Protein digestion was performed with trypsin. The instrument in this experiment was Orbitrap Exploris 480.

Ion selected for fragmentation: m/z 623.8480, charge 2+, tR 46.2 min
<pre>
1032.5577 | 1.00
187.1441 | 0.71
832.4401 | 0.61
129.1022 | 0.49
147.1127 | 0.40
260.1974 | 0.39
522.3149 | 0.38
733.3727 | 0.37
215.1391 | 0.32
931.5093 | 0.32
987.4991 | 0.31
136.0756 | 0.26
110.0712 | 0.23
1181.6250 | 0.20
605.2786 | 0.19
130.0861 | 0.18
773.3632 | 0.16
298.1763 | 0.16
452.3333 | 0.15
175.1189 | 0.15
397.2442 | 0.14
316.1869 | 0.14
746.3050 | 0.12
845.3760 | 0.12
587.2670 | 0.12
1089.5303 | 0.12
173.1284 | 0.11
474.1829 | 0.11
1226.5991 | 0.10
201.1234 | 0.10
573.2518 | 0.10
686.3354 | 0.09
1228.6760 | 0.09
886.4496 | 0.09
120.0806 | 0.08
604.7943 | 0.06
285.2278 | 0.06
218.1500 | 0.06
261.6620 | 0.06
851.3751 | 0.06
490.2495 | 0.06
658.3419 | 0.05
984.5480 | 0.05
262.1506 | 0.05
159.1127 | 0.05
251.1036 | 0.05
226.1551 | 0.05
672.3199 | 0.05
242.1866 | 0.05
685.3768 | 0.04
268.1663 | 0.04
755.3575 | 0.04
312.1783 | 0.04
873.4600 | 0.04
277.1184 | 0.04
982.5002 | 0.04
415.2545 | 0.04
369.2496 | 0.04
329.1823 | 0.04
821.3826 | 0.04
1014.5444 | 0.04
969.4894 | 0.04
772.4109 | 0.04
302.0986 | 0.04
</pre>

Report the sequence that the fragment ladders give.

For the precursor at m/z 623.8480 in charge state 2+, the neutral mass is 1245.681 Da.

y series | from C-terminus | start H2O + H+ (19.018):
y1 147.1127: +128.0949 = K
y2 260.1974: +113.0847 = L/I
y4 490.2495: +230.0521 = perhaps D + D
y5 605.2786: +115.0291 = D
y6 733.3727: +128.0941 = K
y7 832.4401: +99.0674 = V
y8 931.5093: +99.0692 = V
y9 1032.5577: +101.0484 = T
Whole peptide (MH+) minus the last y ion: 214.13 = a gap that fits L/I + T (order open)

b ladder, read from the N-terminal end, beginning with a proton (1.007):
b2 215.1391: +214.1318 = a gap that fits L/I + T (order open)
b3 316.1869: +101.0478 = T
b4 415.2545: +99.0676 = V
b? 987.4991: +572.2446 = a stretch of undetermined residues
How far from the last b ion to MH+ minus water? 241.18 = a gap that fits K + L/I (order open)

From these steps alone: {214.1318}TVVKD{230.0521}LK. Mass does not tell L from I, so L stands for either.

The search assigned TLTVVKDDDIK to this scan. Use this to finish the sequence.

TL weighs 214.132, for the gap of 214.1318.
DD weighs 230.054, for the gap of 230.0521.
Peptide mass: 1245.682 Da (calculated).

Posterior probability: 99%
Identified fragments: 147.1127 y1; 260.1974 y2; 490.2495 y4; 605.2786 y5; 733.3727 y6; 832.4401 y7; 931.5093 y8; 1032.5577 y9; 215.1391 b2; 316.1869 b3; 415.2545 b4; 987.4991 b9; 129.1022 y1-H2O; 130.0861 y1-NH3; 242.1866 y2-H2O; 587.2670 y5-H2O; 1014.5444 y9-H2O; 298.1763 b3-H2O; 397.2442 b4-H2O; 969.4894 b9-H2O; 187.1441 a2; 173.1284 TV-CO internal; 201.1234 TV internal; 474.1829 KDDD internal